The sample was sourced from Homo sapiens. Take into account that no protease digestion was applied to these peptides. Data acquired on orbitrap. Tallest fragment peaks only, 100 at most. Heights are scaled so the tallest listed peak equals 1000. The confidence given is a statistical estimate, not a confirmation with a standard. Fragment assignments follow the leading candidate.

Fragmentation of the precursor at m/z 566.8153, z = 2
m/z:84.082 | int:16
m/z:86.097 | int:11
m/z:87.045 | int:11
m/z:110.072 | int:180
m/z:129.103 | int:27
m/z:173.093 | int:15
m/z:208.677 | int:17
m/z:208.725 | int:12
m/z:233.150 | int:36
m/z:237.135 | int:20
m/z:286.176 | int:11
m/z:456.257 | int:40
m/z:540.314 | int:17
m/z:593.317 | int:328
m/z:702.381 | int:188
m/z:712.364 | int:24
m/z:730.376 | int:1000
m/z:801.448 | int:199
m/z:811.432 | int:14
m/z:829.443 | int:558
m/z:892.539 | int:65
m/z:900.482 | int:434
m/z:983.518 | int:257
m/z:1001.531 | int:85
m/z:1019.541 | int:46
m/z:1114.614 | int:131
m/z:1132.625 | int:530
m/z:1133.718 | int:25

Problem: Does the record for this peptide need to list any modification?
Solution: No, none.

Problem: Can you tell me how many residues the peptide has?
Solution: It has 10 residues.

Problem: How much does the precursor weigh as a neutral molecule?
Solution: Multiplying (m/z − 1.00728) by 2 gives a neutral mass of 1131.616 Da.

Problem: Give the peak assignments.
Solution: 233.15 y2 | 540.31 y5 | 456.26 b4 | 593.32 b5 | 730.38 b6 | 829.44 b7 | 900.48 b8 | 1001.53 b9 | 286.18 y3-H2O | 712.36 b6-H2O | 811.43 b7-H2O | 983.52 b9-H2O | 702.38 a6 | 801.45 a7 | 1132.63 precursor | 173.09 AT internal | 237.14 HV internal | 86.10 L/I immonium | 110.07 H immonium

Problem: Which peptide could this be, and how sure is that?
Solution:
  RVAEHHVATL (99%)

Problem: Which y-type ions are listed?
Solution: y2 and y5.

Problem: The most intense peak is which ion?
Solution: The peak at m/z 730.376 is b6: the first 6 residues (RVAEHH), charge 1+.

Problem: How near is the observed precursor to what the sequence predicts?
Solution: We calculate m/z 566.8147, so the error is +1.0 ppm.